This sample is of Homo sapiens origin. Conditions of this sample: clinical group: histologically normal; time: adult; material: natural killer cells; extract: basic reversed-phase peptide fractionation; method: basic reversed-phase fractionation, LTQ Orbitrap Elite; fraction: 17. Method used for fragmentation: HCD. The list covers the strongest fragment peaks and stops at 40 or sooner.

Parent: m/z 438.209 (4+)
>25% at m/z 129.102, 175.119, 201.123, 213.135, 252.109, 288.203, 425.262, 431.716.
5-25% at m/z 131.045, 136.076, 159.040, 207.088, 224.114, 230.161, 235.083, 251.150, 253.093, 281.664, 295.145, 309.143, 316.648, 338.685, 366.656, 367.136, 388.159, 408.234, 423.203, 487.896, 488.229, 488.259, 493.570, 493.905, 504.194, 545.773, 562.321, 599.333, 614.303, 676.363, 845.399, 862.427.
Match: [Carbamyl]-DLHNHDLGENHHLR, secure
Molecular formula: C72H108N28O24 | Intensity explained: 73% | Cleavages seen: 11 of 13 | From protein: Polypyrimidine tract-binding protein 1 (PTBP1, P26599) | Protein positions: 536-549 | Neutral mass: 1748.807 Da | Order not fixed by the main ion series: H3-N4, G8-E9
Matched peaks:
y1	175.119
y2	288.203
y3	425.262
y3^2+	213.135
y4	562.321
y4^2+	281.664
y5	676.363
y5^2+	338.685
y7	862.427
y7^2+	431.716
y8^2+	488.259
y9^2+	545.773
y10^2+	614.303
y12^3+	493.570
b1	159.040
b6^2+	388.159
y3-NH3	408.234
y7-NH3	845.399
y7-NH3^2+	423.203
a1	131.045
internal HN-CO	224.114
internal LH	251.150
internal HN	252.109
internal HD	253.093
internal NHD	367.136
internal HNHD	504.194
y12^3+ iso1	493.905